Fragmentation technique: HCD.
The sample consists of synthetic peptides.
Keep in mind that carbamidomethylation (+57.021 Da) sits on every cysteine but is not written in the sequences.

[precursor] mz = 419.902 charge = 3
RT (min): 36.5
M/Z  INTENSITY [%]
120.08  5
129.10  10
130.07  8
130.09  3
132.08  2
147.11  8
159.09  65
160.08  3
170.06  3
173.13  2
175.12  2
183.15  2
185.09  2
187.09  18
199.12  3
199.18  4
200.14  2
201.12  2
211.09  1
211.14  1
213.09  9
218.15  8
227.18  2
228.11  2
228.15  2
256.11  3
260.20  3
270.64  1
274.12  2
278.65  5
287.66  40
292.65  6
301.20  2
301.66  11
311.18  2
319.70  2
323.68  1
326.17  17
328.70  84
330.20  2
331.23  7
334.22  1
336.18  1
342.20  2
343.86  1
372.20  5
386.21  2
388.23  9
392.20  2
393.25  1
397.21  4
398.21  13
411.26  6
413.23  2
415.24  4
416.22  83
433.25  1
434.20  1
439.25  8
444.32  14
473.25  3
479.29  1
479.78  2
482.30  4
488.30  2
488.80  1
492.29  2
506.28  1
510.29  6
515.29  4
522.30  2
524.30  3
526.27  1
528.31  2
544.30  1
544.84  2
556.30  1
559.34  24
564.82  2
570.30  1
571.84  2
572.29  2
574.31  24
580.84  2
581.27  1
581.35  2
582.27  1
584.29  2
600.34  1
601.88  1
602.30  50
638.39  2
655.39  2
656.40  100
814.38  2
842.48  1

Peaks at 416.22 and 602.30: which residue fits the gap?
The difference is 186.08, which corresponds to tryptophan (W), residue mass 186.08.

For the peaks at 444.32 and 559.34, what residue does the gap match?
A difference of 115.02 is observed; it matches aspartate (D), residue mass 115.03.

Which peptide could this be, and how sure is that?
RATSWPDLIAK
How sure: firm

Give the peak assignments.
{"129.10": "y1-H2O", "130.09": "y1-NH3", "147.11": "y1", "159.09": "imm. W", "185.09": "int. PD-CO", "199.18": "int. LI-CO", "200.14": "y2-H2O", "201.12": "y2-NH3", "213.09": "int. PD", "218.15": "y2", "227.18": "int. LI", "228.15": "b2", "256.11": "int. SW-H2O", "274.12": "int. SW", "292.65": "b5-H2O 2+", "301.20": "a3", "301.66": "b5 2+", "311.18": "b3-H2O", "319.70": "y6-H2O 2+", "326.17": "int. PDL", "328.70": "y6 2+", "331.23": "y3", "342.20": "int. DLI", "388.23": "a4", "398.21": "b4-H2O", "413.23": "y7-NH3 2+", "416.22": "b4", "439.25": "int. PDLI", "444.32": "y4", "510.29": "int. PDLIA", "556.30": "b10 2+", "559.34": "y5", "574.31": "a5", "584.29": "b5-H2O", "602.30": "b5", "638.39": "y6-H2O", "656.40": "y6", "814.38": "b7", "842.48": "y7"}

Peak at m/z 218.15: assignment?
That's y2 at m/z 218.15, in other words the last 2 residues (AK), charge 1+.